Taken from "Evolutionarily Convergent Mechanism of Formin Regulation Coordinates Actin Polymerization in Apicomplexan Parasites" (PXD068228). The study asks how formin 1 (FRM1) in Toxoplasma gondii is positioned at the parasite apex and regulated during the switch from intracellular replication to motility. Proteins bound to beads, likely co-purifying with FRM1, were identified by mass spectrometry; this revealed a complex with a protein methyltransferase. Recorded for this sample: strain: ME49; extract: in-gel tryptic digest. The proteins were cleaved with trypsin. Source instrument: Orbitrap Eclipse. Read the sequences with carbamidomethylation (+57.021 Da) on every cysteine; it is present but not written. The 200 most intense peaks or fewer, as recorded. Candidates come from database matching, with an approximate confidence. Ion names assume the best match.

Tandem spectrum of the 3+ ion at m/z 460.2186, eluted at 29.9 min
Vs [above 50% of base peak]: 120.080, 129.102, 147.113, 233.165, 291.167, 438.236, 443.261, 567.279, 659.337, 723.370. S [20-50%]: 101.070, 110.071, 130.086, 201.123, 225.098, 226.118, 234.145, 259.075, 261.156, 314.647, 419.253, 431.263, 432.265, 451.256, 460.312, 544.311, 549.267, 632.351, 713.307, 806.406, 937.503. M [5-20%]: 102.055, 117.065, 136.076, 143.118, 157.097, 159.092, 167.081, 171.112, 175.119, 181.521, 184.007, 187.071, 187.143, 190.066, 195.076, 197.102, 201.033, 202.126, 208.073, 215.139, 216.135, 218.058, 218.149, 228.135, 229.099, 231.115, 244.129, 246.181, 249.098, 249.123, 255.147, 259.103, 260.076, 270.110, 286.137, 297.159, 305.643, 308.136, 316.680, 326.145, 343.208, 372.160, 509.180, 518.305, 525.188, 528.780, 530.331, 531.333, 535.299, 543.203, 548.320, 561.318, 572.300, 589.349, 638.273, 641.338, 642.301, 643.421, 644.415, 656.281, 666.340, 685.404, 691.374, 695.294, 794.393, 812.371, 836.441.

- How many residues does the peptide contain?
  A total of 13 residues.

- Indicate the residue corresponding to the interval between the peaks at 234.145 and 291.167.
  That is a gap of 57.022, so it matches glycine (G) (residue mass 57.021).

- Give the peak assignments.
  147.11 is y1 +K, 234.15 is y2 +S, 291.17 is y3 +G, 438.24 is y4 +F, 567.28 is y5 +E, 666.34 is y6 +V, 723.37 is y7 +G, 836.44 is y8 +I, 937.50 is y9 +T, 218.06 is b2 +GC, 543.20 is b5 +SHT, 656.28 is b6 +I, 713.31 is b7 +G, 812.37 is b8 +V, 129.10 is y1-H2O, 130.09 is y1-NH3, 216.14 is y2-H2O, 549.27 is y5-H2O, 528.78 is y10-H2O²⁺, 572.30 is y11-H2O²⁺, 525.19 is b5-H2O, 638.27 is b6-H2O, 695.29 is b7-H2O, 190.07 is a2, 308.14 is SHT-H2O internal, 326.15 is SHT internal, 102.06 is imm(E), 110.07 is imm(H), 120.08 is imm(F)

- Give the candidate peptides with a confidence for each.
  GCSHTIGVEFGSK - 0.99

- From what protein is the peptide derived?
  Ras family protein (TGME49_257340, A0A125YZS9), residues 42 to 54.

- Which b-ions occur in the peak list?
  b2, b5, b6, b7 and b8.

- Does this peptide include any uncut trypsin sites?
  No missed sites.